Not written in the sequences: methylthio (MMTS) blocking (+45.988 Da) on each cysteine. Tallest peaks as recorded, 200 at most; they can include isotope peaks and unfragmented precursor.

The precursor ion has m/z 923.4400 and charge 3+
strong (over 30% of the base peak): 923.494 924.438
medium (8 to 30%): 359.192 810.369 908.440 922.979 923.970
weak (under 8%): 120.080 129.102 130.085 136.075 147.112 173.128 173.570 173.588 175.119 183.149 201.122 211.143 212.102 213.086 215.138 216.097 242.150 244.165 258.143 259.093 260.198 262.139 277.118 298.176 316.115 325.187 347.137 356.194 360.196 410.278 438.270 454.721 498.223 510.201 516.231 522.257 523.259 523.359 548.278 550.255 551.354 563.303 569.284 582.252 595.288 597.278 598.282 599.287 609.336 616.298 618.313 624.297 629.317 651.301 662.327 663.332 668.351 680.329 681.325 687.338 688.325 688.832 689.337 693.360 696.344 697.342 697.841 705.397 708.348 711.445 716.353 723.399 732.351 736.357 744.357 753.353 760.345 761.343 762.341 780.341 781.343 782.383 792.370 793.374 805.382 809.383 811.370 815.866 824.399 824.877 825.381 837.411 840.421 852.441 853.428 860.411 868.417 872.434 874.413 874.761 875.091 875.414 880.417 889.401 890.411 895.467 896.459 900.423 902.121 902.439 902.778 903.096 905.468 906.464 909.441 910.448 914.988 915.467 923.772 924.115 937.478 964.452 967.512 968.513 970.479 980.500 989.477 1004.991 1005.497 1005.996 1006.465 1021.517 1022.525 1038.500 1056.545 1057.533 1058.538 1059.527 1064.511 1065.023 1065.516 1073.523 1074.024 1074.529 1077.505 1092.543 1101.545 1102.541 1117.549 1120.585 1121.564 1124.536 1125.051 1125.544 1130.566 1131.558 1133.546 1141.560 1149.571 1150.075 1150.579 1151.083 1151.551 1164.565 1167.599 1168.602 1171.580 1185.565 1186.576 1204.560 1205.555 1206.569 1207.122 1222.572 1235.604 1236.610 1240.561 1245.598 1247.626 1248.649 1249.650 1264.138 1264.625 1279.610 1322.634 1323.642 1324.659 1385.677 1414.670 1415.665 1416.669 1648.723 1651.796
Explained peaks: imm F (120.080), y1-18 (129.102), y1-17 (130.085), imm Y (136.075), y1 (147.112), y2 (262.139), y3 (359.192), y3 M+1 (360.196), y7(2+) (454.721), b4 (510.201), y4 (522.257), y4 M+1 (523.259), internal-PIFEE (616.298), y10(2+) (618.313), y5 (651.301), internal-PIFEEA (687.338), b11(2+) (688.325), b11(2+) M+1 (688.832), b11(2+) M+2 (689.337), b6-64 (696.344), y12(2+) (697.342), y12(2+) M+1 (697.841), a6 (732.351), y13-17(2+) (753.353), b6 (760.345), b6 M+1 (761.343), y6-18 (762.341), y6 (780.341), y6 M+1 (781.343), b14-18(2+) (815.866), b14(2+) (824.877), b14(2+) M+1 (825.381), b15(2+) (874.413), y7 (908.440), y7 M+1 (909.441), y7 M+2 (910.448), b8 (970.479), y17(2+) (1004.991), y17(2+) M+1 (1005.497), y17(2+) M+2 (1005.996), y8 (1021.517), y8 M+1 (1022.525), b18(2+) (1059.527), y18-18(2+) (1064.511), y18(2+) (1073.523), y18(2+) M+1 (1074.024), y18(2+) M+2 (1074.529), b9 (1117.549), y9 (1120.585), y19-17(2+) (1121.564), b20(2+) (1205.555), y10 (1235.604), y10 M+1 (1236.610), b21-17(2+) (1245.598), y11 (1322.634), y11 M+1 (1323.642), b14 (1648.723), y14 (1651.796)
Proposed peptide: FSQM[Oxidation]LHPIFEEASDVIKEEYPDK
Match probability: 0.99
Also possible: none in contention
Modified residues: oxidation on M4; Calculated mass: 2767.3051 Da; From protein: Endoplasmic reticulum resident protein 44 (Erp44, Q9D1Q6); Position in protein: 60-82; Taxon: Mus musculus; Residues the ladder does not order: F1-M4, P7-I8

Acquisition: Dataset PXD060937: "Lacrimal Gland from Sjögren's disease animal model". Sampled organism(s): Mus musculus. Conditions of this sample: material: lacrimal gland; strain: BALB/c; health: healthy control; time: 38 weeks of age; extract: urea lysate, S-Trap tryptic digest. Digestion of the proteins employed trypsin. Spectra were acquired by HCD fragmentation; the instrument was Orbitrap Fusion ETD.